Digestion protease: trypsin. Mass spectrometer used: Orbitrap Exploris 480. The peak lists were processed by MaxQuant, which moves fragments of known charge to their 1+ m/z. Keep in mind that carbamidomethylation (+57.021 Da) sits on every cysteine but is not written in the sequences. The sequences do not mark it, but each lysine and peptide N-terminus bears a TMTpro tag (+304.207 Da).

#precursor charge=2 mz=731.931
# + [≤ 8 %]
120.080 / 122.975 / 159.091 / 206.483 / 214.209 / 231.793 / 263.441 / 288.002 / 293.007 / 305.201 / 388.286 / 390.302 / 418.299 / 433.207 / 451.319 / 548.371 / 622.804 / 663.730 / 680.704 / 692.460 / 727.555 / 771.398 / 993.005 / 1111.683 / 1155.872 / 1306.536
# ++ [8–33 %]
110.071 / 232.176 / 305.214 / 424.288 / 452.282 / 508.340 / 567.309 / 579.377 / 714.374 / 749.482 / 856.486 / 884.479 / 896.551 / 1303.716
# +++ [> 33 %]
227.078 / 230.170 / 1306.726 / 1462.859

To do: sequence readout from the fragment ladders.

Precursor: m/z 731.931; charge: 2+; neutral mass: 1461.847 Da.

y ions in order from the C-terminus, measured from water plus a proton (19.018):
y1 451.319: +432.301 = K(+304.21)
y2 508.340: +57.021 = G
y3 579.377: +71.037 = A
y4 692.460: +113.083 = L/I
y5 749.482: +57.022 = G
y6 896.551: +147.069 = F
Taking the last y ion from MH+ leaves 566.30 = a gap, perhaps D + F, or M + M, after taking off the terminal +304.21

b ladder from the N-terminus, baseline proton = 1.007:
b1 452.282: +451.275 = F with the terminal +304.21
b2 567.309: +115.027 = D
b3 714.374: +147.065 = F
b4 771.398: +57.024 = G
b5 884.479: +113.081 = L/I
End of the b ladder to MH+ - H2O: 560.37 = a gap, perhaps K(+304.21) + Q

Matched to FDFGLAGK, 1461.848 Da calc. The mass differences alone cannot distinguish L from I.

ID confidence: 0.99
Peak identities:
- 120.080: imm F
- 305.214: whole tag
- 424.288: a1
- 433.207: int(DFGL)
- 451.319: y1
- 452.282: b1
- 508.340: y2
- 567.309: b2
- 579.377: y3
- 692.460: y4
- 714.374: b3
- 749.482: y5
- 771.398: b4
- 856.486: a5
- 884.479: b5
- 896.551: y6
- 1462.859: precursor